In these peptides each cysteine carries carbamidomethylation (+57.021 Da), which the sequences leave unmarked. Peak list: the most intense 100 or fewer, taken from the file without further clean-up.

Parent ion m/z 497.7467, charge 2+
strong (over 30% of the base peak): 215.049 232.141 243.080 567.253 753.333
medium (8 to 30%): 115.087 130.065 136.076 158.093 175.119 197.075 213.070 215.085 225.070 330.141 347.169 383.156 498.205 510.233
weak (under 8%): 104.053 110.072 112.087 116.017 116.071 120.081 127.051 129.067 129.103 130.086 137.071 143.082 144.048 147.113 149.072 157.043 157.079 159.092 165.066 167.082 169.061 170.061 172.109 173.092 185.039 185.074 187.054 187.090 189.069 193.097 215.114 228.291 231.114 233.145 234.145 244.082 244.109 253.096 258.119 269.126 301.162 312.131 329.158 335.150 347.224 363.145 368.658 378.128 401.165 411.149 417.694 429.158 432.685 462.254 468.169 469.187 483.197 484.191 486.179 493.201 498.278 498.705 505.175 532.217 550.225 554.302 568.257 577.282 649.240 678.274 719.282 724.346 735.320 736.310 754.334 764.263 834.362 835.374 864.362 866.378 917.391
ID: AAQFDDISK
ID confidence: fairly confident, 90%
Alternatives: none found
Formula: C43H67N11O16
Calculated mass: 993.4767 Da
Error: +2.1 ppm
Intensity explained: 5%
Bond coverage: 7 of 8
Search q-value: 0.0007
Residues whose order the peaks leave open: none
Annotated peaks: 147.113 (y1); 234.145 (y2); 347.224 (y3); 462.254 (y4); 577.282 (y5); 724.346 (y6); 143.082 (b2); 129.103 (y1-H2O); 130.086 (y1-NH3); 835.374 (y7-NH3); 115.087 (a2); 120.081 (F immonium)

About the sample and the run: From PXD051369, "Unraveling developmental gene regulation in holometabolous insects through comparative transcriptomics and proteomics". Sample: Bombyx mori. Experimental condition: material: whole animal; time: pupa, day 3 post-pupation; stage: pupa. The protease used was trypsin. Spectra from Orbitrap Exploris 480, fragmentation method HCD.